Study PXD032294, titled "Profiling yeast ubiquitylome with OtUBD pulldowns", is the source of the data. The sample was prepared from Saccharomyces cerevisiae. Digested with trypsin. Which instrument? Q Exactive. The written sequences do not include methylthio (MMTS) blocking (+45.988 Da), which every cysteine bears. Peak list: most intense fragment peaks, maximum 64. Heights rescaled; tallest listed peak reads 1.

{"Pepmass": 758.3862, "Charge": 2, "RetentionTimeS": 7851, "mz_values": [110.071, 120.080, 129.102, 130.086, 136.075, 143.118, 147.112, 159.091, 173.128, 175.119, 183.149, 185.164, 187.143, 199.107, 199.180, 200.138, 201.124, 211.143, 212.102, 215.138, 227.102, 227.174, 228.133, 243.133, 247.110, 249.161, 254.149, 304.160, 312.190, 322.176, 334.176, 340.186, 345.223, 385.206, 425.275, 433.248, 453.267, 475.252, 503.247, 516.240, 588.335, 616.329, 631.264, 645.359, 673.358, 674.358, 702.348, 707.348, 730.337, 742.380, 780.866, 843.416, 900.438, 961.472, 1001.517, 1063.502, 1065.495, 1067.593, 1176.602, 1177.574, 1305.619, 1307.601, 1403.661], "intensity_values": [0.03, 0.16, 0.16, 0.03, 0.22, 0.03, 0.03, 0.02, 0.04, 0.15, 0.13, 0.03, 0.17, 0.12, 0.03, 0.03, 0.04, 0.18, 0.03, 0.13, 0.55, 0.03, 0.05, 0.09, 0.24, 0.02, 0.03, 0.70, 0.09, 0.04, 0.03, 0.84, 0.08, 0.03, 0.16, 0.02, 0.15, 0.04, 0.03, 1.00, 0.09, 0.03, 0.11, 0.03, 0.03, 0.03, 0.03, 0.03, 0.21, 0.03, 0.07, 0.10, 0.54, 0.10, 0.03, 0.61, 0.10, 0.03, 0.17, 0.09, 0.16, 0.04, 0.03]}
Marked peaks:
y1 +R	175.12
y2 +E	304.16
y4 +PD	516.24
y5 +D	631.26
y6 +V	730.34
y7 +L	843.42
y8 +G	900.44
y9 +Y	1063.50
y10 +I	1176.60
y11 +E	1305.62
b2 +LP	211.14
b3 +E	340.19
b4 +I	453.27
b5 +Y	616.33
b6 +G	673.36
b3-H2O	322.18
a2	183.15
a3	312.19
a4	425.28
a5	588.34
a6	645.36
PE-CO internal	199.11
EI-CO internal	215.14
PE internal	227.10
EI internal	243.13
IYG internal	334.18
GLVD internal	385.21
PEIY internal	503.25
immonium Y	136.08
Peptide: LPEIYGLVDPDER (almost certain)
Modified residues: none
Precursor mass error: -2.5 ppm
Share of listed intensity explained: 77%
Cleavages seen: 10 of 12
Source protein: Uncharacterized protein RSN1 (RSN1, Q03516)
Protein positions: 835-847
Observed mass: 1514.758 Da